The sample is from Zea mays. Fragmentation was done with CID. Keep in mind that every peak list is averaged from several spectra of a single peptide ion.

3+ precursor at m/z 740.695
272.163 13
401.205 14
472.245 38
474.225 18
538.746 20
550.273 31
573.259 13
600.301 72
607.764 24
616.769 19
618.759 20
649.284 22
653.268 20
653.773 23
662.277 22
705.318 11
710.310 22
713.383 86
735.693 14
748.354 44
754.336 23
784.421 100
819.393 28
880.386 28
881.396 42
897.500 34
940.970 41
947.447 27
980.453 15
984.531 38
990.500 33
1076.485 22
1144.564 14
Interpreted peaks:
y3+ 401.205
y4+ 472.245
y5+ 600.301
y6+ 713.383
y7+ 784.421
y8+ 897.500
y9+ 984.531
y10+ 1144.564
b6+ 649.284
b7+ 748.354
b8+ 819.393
b9+ 947.447
b9++ 474.225
b10+ 1076.485
b10++ 538.746
b11++ 618.759
b12++ 662.277
b14++ 754.336
b12-H2O++ 653.268
b13-NH3++ 710.310
b12-H2O++ M+1 653.773
First choice: PVDHEAVAQEC[Carbamidomethyl]SLALQAEPR
Confidence: 99%
PTMs: carbamidomethylation on C11; Elemental formula: C93H150N28O33S; Matched intensity: 71%